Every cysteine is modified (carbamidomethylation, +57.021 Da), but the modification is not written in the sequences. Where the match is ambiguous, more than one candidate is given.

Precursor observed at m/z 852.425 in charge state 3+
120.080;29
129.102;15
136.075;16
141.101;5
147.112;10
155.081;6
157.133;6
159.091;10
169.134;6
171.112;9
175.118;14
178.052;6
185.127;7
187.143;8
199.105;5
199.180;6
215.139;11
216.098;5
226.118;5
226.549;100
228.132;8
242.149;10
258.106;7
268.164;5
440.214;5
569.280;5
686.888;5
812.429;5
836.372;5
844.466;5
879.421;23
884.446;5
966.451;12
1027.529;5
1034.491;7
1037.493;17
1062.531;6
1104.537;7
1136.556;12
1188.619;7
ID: GALEEAGALEYTTIVASPASDSAGFK
Match confidence: fairly high, 90%
Elemental formula: C112H175N27O41; Share of listed intensity explained: 40%; Cleavages seen: 8 of 25; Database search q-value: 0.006; Observed mass: 2554.253 Da; Residues the ladder does not order: G1-L3, E4-L9, E10-Y11, T12-I14, P18-F25
Assigned peaks: y1 147.11, y9 879.42, y9²⁺ 440.21, y10 966.45, y11 1037.49, y12 1136.56, b3 242.15, b9 812.43, b11 1104.54, y1-H2O 129.10, int. SAG 216.10, int. EAG 258.11, imm F 120.08, imm Y 136.08

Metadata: Sample conditions: material: tomb wall material. Proteins were digested with trypsin. Instrument: Orbitrap Exploris 480.